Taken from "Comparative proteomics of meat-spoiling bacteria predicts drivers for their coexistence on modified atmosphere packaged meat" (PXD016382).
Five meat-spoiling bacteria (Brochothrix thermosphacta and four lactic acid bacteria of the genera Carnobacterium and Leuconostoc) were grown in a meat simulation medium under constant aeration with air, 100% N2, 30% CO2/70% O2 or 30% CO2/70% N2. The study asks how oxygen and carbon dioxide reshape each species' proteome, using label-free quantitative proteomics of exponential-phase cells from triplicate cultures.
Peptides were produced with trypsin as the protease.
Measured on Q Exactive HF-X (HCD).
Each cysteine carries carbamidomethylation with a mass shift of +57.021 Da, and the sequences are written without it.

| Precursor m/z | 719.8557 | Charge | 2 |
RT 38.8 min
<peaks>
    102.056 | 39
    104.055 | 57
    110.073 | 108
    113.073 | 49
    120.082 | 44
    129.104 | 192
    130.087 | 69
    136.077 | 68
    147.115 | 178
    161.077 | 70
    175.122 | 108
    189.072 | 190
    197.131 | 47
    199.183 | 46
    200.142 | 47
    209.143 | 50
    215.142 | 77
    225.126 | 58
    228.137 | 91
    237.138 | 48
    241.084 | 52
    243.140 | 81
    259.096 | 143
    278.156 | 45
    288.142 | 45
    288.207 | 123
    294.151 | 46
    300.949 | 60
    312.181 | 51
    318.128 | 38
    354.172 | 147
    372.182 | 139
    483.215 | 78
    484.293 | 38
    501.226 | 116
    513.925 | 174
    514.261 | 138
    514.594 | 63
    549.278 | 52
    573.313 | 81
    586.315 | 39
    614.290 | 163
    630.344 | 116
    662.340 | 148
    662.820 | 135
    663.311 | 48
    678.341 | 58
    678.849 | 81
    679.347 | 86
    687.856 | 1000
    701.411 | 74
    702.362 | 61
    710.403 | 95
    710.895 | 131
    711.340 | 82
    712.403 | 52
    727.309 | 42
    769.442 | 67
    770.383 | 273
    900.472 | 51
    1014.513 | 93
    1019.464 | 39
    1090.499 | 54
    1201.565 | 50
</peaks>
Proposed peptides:
#1 DRVIVEGMNM(ox)MK [fair, 65%]
#2 DRVIVEGMNMM(ox)K [speculative, 35%]
The doubt is over which residue is modified.
Organism: Carnobacterium maltaromaticum; Precursor neutral mass: 1437.697 Da
Matched peaks (best match): imm(E) 102.06 | imm(M) 104.06 | y1-H2O 129.10 | y1-NH3 130.09 | y1 147.12 | y2 278.16 | b4 484.29 | y11-CH4SO^2 630.34 | y11^2 662.34 | precursor-CH4SO^2 687.86 | precursor-NH3^2 711.34 | b6 712.40 | y6 727.31 | b8 900.47 | b9 1014.51